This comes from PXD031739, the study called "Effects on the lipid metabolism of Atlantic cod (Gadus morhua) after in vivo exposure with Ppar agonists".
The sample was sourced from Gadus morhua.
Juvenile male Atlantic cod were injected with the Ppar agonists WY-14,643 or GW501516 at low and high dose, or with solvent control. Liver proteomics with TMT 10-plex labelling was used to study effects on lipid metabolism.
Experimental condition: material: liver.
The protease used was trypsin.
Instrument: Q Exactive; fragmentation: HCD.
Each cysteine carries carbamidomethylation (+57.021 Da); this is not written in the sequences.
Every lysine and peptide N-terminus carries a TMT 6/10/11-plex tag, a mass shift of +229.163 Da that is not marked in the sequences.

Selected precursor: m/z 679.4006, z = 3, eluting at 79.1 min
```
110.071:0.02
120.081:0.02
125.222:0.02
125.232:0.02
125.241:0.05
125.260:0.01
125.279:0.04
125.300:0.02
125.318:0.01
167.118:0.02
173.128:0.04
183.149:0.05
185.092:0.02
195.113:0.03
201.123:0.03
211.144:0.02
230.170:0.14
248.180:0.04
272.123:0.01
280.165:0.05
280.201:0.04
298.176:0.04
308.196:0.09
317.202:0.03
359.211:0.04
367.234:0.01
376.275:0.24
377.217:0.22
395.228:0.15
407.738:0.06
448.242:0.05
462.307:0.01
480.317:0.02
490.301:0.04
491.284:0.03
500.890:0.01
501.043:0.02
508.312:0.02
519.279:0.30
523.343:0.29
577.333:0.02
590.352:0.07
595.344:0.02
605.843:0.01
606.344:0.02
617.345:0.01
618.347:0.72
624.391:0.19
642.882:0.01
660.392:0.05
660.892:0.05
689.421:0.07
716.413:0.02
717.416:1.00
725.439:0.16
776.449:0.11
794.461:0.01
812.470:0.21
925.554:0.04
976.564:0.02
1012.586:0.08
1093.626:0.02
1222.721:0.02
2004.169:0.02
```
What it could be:
#1 SMAVVPPISLSTTFK (high, 99%)
PTMs: only the fixed ones
Formula: C88[13C]8H160N18[15N]2O25S
Precursor error: +0.3 ppm
Share of listed intensity explained: 81%
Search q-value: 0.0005
From protein: Cystathionine gamma-lyase (CTH, A0A8C5CJY6)
Protein's organism: Gadus morhua
Stretches of unproven order: P7-I8
Peak annotations: immonium F (120.081), int. PP-CO (167.118), int. IS-CO (173.128), int. PI-CO (183.149), int. PP (195.113), int. IS (201.123), int. PI (211.144), intact tag (230.170), int. PIS-H2O (280.165), int. PIS (298.176), int. PPI (308.196), b1+ (317.202), int. AVVP (367.234), y1+ (376.275), int. PPIS (395.228), b2+ (448.242), a3+ (491.284), int. PPISL (508.312), b3+ (519.279), y2+ (523.343), a4+ (590.352), int. PPISLS (595.344), b4+ (618.347), y3+ (624.391), y10++ (660.392), y10++ 13C (660.892), a5+ (689.421), b5+ (717.416), y4+ (725.439), y5-H2O+ (794.461), y5+ (812.470), y6+ (925.554), y7+ (1012.586), b9-H2O+ (1093.626), y9+ (1222.721)